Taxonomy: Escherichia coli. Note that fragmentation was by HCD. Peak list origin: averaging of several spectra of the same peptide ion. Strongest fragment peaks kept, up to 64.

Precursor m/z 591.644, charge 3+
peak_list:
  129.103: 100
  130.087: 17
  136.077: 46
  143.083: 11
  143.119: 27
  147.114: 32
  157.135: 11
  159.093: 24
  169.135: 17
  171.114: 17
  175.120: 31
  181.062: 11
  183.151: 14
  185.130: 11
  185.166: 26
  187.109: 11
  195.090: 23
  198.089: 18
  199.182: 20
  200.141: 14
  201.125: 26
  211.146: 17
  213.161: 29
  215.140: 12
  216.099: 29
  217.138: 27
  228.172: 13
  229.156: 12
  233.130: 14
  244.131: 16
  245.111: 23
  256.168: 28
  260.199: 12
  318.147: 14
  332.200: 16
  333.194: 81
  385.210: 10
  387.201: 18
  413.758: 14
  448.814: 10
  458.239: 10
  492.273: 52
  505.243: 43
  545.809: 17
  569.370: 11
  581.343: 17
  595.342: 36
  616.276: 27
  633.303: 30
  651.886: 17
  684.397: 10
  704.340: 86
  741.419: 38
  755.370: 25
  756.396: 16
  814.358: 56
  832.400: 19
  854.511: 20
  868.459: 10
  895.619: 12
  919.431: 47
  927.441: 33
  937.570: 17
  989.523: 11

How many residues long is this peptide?
16 residues long.

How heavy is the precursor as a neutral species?
1771.910 Da, the result of (m/z minus 1.00728) times 3.

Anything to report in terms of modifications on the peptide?
No modifications to list.

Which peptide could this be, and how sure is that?
VKDLLDGLSQAQGDWK [confident]

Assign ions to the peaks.
y1-H2O (129.103), y1-NH3 (130.087), y1 (147.114), W immonium (159.093), b2-NH3 (211.146), y3-NH3^2 (216.099), b2 (228.172), y2 (333.194), y4 (505.243), b5 (569.370), y5-NH3 (616.276), y5 (633.303), b6 (684.397), y6 (704.340), b7 (741.419), y7 (832.400), b8 (854.511), y8 (919.431)